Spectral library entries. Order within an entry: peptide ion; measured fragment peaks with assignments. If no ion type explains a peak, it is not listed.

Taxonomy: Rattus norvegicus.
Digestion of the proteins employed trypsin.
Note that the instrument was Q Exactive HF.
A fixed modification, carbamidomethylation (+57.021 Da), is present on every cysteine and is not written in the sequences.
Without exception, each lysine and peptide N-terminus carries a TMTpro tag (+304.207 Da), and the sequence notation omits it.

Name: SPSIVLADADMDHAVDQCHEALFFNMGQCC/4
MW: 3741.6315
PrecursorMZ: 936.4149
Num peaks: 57
110.071 192 H immonium
120.081 74 F immonium
179.048 279 y1
186.087 35 int GQ
246.090 21 int NM
262.119 22 int FN
305.214 23 tag ion
317.126 22 int MGQ
321.068 112 y2-H2O
339.079 457 y2
346.118 38 int GQC
392.246 115 b1
409.187 24 int FFN
449.127 35 y3-H2O
467.137 21 y3
507.132 45 y4-NH3
524.159 27 y4
558.320 41 b3-H2O
576.331 106 b3
655.200 28 y5
661.420 38 a4
671.405 52 b4-H2O
689.416 317 b4
788.484 366 b5
901.568 128 b6
972.606 64 b7
1087.634 96 b8
1184.055 27 b19++
1273.696 55 b10
1519.764 74 b12
1656.821 161 b13
1727.859 153 b14
1826.927 134 b15
1941.954 206 b16
2070.013 110 b17
2202.049 43 a18
2212.025 23 b18-H2O
2230.044 183 b18
2339.107 117 a19
2367.102 125 b19
2468.150 156 a20
2478.132 60 b20-H2O
2496.145 719 b20
2539.187 71 a21
2549.166 96 b21-H2O
2567.181 999 b21
2652.270 150 a22
2662.252 51 b22-H2O
2680.266 543 b22
2799.338 100 a23
2827.334 227 b23
2946.399 40 a24
2974.404 78 b24
3071.432 27 b25-NH3
3088.444 269 b25
3219.488 44 b26
3276.509 53 b27
Conf.: 99%

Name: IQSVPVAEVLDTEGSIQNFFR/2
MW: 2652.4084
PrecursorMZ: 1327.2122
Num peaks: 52
120.081 32 F immonium
169.133 20 int VP-CO
175.119 60 y1
197.128 20 int VP
268.165 12 int PVA
305.214 111 tag ion
322.188 14 y2
390.303 144 a1
397.208 32 int PVAE
418.298 398 b1
469.256 27 y3
496.276 24 int PVAEV
518.362 22 a2
546.357 265 b2
566.271 24 y4-NH3
583.299 33 y4
605.394 70 a3
615.378 128 b3-H2O
633.389 609 b3
704.462 294 a4
711.357 44 y5
714.447 290 b4-H2O
732.457 765 b4
824.439 32 y6
829.509 23 b5
900.584 16 a6
911.472 33 y7
928.578 103 b6
951.469 12 y8-NH3
968.494 234 y8
999.616 49 b7
1080.515 14 y9-NH3
1097.537 64 y9
1128.658 77 b8
1181.554 19 y10-NH3
1198.585 616 y10
1227.728 49 b9
1296.587 16 y11-NH3
1313.611 127 y11
1340.812 26 b10
1426.696 133 y12
1455.840 61 b11
1525.764 147 y13
1636.797 21 y14-H2O
1654.806 86 y14
1725.842 164 y15
1824.912 47 y16
1903.953 30 y17-H2O
1904.940 41 y17-NH3
1921.965 999 y17
2021.034 59 y18
2218.101 29 y20-H2O
Conf.: 99%

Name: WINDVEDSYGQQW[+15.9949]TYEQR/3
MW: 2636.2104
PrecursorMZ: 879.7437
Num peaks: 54
112.087 18 R-NH3 immonium
136.076 372 Y immonium
158.092 34 y1-NH3
159.091 16 W immonium
175.119 198 y1
186.087 47 int GQ
187.108 25 int DV-CO
215.103 18 int DV
221.092 16 int YG
227.066 32 int ED-H2O
229.118 19 int VE
230.077 58 int ND
245.077 17 int ED
257.123 28 int QQ
286.151 41 y2-NH3
303.178 176 y2
305.214 72 tag ion
314.146 23 int GQQ
343.161 29 int IND
349.150 21 int YGQ
432.220 109 y3
463.298 58 a1
491.294 312 b1
576.383 56 a2
595.283 148 y4
604.378 262 b2
696.331 225 y5
718.421 144 b3
816.421 36 b4-NH3
833.447 999 b4
898.405 247 y6
904.523 28 a5
915.490 20 b5-NH3
932.515 276 b5
1008.453 30 y7-H2O
1009.441 107 y7-NH3
1026.464 197 y7
1061.558 126 b6
1137.500 46 y8-NH3
1154.522 81 y8
1176.589 140 b7
1194.519 93 y9-NH3
1211.543 413 y9
1245.606 137 b8-H2O
1263.617 107 b8
1357.588 20 y10-NH3
1374.606 91 y10
1408.672 24 b9-H2O
1461.637 70 y11
1483.703 27 b10
1559.647 20 y12-NH3
1576.667 59 y12
1705.708 37 y13
1722.801 55 b12-NH3
Conf.: 90%